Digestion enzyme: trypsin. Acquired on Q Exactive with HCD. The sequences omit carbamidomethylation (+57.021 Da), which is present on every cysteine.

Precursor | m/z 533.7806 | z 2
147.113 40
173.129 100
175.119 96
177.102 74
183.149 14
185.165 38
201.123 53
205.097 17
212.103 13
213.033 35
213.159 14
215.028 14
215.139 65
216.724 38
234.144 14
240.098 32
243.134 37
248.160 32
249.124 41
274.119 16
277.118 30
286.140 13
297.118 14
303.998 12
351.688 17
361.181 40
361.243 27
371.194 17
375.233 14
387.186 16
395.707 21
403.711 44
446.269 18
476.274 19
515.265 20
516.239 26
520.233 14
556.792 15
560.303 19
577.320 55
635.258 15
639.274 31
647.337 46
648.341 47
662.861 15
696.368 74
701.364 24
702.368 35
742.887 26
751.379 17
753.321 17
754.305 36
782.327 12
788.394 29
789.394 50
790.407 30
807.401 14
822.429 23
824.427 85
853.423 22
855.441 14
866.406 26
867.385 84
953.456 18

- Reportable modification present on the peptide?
  Negative.

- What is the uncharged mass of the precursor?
  Taking the proton mass 1.00728 off the m/z and then multiplying by 2 gives 1065.547 Da.

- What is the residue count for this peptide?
  The peptide has 9 residues.

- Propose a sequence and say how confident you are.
  1) LEQYSASIR, high

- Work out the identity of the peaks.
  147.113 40 unassigned
173.129 100 unassigned
175.119 96 y1
177.102 74 unassigned
183.149 14 unassigned
185.165 38 unassigned
201.123 53 unassigned
205.097 17 unassigned
212.103 13 unassigned
213.033 35 unassigned
213.159 14 unassigned
215.028 14 unassigned
215.139 65 a2
216.724 38 unassigned
234.144 14 unassigned
240.098 32 unassigned
243.134 37 b2
248.160 32 unassigned
249.124 41 unassigned
274.119 16 unassigned
277.118 30 unassigned
286.140 13 unassigned
297.118 14 unassigned
303.998 12 unassigned
351.688 17 unassigned
361.181 40 unassigned
361.243 27 unassigned
371.194 17 b3
375.233 14 y3
387.186 16 unassigned
395.707 21 unassigned
403.711 44 y7-18^2
446.269 18 y4
476.274 19 unassigned
515.265 20 unassigned
516.239 26 b4-18
520.233 14 unassigned
556.792 15 unassigned
560.303 19 unassigned
577.320 55 unassigned
635.258 15 unassigned
639.274 31 unassigned
647.337 46 unassigned
648.341 47 unassigned
662.861 15 unassigned
696.368 74 y6
701.364 24 unassigned
702.368 35 unassigned
742.887 26 unassigned
751.379 17 unassigned
753.321 17 unassigned
754.305 36 unassigned
782.327 12 unassigned
788.394 29 unassigned
789.394 50 unassigned
790.407 30 unassigned
807.401 14 y7-17
822.429 23 unassigned
824.427 85 y7
853.423 22 unassigned
855.441 14 unassigned
866.406 26 unassigned
867.385 84 unassigned
953.456 18 y8

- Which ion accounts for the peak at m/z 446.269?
  The ion y4 accounts for m/z 446.269: the last 4 residues (ASIR), charge 1+.